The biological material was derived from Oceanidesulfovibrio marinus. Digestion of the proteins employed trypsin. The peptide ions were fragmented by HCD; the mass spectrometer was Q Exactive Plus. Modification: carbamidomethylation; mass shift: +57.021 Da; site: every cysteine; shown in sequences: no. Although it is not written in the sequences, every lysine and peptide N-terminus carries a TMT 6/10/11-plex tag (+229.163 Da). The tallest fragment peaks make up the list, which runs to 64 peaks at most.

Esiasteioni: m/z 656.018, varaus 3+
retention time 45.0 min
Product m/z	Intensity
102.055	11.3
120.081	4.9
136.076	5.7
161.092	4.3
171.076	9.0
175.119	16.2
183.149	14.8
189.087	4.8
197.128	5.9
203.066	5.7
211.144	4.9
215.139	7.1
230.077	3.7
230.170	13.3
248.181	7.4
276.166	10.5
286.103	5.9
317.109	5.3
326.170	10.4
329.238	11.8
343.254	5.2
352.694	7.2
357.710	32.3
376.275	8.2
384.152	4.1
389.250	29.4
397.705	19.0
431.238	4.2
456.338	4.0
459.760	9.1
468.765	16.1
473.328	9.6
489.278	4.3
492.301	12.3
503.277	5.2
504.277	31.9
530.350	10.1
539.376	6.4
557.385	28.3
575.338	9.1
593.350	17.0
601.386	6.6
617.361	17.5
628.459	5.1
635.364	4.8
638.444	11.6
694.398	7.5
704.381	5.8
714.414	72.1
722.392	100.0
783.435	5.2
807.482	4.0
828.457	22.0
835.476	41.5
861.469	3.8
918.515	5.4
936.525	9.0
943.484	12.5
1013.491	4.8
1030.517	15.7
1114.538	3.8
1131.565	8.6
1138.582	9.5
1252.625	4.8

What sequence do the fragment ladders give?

Neutral mass 1965.032 Da (precursor m/z 656.018, 3+).

y ions read from the C-terminal end; the starting point is water plus a proton (19.018):
y1 175.119: +156.101 = R
y2 276.166: +101.047 = T
y3 389.250: +113.084 = L/I
y4 504.277: +115.027 = D
y5 617.361: +113.084 = L/I
y6 714.414: +97.053 = P
y7 828.457: +114.043 = N
y8 943.484: +115.027 = D
y9 1030.517: +87.033 = S
y10 1131.565: +101.048 = T
MH+ - last y ion: 834.47 = an unassigned stretch

b ladder (N-terminus first), start = proton (1.007):
b1 329.238: +328.231 = V with the terminal +229.16
b2 492.301: +163.063 = Y
b3 593.350: +101.049 = T
b4 722.392: +129.042 = E
b5 835.476: +113.084 = L/I
b6 936.525: +101.049 = T
b8 1138.582: +202.057 = a mass that would fit D + S
b9 1252.625: +114.043 = N

Matched to VYTELTSDNPIDLTR, 1965.026 Da calc. The ladders do not distinguish L from I.

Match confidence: confident, 99%
Interpreted peaks:
m/z 102.055: Imm-E
m/z 136.076: Imm-Y
m/z 161.092: internal TS-CO
m/z 171.076: internal TS-H2O
m/z 175.119: y1
m/z 183.149: internal PI-CO
m/z 189.087: internal TS
m/z 197.128: internal LT-H2O
m/z 203.066: internal SD
m/z 211.144: internal PI
m/z 215.139: internal LT
m/z 230.077: internal DN
m/z 230.170: tag ion
m/z 276.166: y2
m/z 317.109: internal SDN
m/z 326.170: internal PID
m/z 329.238: b1
m/z 357.710: y6++
m/z 389.250: y3
m/z 492.301: b2
m/z 504.277: y4
m/z 575.338: b3-H2O
m/z 593.350: b3
m/z 617.361: y5
m/z 694.398: a4
m/z 704.381: b4-H2O
m/z 714.414: y6
m/z 722.392: b4
m/z 807.482: a5
m/z 828.457: y7
m/z 835.476: b5
m/z 918.515: b6-H2O
m/z 936.525: b6
m/z 943.484: y8
m/z 1013.491: y9-NH3
m/z 1030.517: y9
m/z 1114.538: y10-NH3
m/z 1131.565: y10
m/z 1138.582: b8
m/z 1252.625: b9